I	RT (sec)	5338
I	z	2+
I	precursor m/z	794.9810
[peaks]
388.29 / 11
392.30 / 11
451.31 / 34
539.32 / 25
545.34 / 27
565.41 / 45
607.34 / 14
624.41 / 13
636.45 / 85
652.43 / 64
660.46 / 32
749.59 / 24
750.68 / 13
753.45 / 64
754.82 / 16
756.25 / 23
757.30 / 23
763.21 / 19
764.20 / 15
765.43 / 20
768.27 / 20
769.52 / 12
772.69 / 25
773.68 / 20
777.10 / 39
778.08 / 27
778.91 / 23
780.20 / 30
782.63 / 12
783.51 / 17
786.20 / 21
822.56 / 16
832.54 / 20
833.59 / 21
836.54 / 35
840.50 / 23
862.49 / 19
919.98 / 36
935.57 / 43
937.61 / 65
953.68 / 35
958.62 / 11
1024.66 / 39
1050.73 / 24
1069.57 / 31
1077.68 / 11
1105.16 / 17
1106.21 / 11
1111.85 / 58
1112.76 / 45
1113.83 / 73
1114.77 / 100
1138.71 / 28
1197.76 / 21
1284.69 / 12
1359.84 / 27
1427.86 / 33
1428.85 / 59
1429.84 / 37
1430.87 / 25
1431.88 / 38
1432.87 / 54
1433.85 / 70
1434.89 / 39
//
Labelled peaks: y1+ = 451.31; y2+ = 565.41; y3+ = 636.45; y4+ = 749.59; y5+ = 836.54; y6+ = 937.61; y7+ = 1050.73; y8+ = 1197.76; b1+ = 392.30; b2+ = 539.32; b3+ = 652.43; b4+ = 753.45; b5+ = 840.50; b6+ = 953.68; b7+ = 1024.66; b8+ = 1138.71; b5-H2O+ = 822.56; b6-H2O+ = 935.57; a3+ = 624.41; precursor-H2O++ = 786.20; y4+ 13C = 750.68
Top candidate: [TMTpro]-SFITSIANK[TMTpro], 0.99
Modifications: a TMTpro tag on the N-terminus and a TMTpro tag on K9
Formula: C60[13C]14H123N13[15N]4O20
Monoisotopic mass: 1587.9481 Da
Precursor mass error: -0.4 ppm
Explained intensity: 36%
Cleavages seen: 8 of 8
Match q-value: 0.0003
Observed mass: 1587.947 Da

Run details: Species of origin: Homo sapiens. The sample: strain: HEK293T; material: cell lysate, soluble fraction after heating; treatment: thermal gradient 42-62 °C (PISA); fraction: 3. The protein sample was treated with trypsin for digestion. The measurements used Orbitrap Eclipse as the mass spectrometer and CID for fragmentation. Low-resolution MS/MS; allow 0.5 m/z on fragment masses.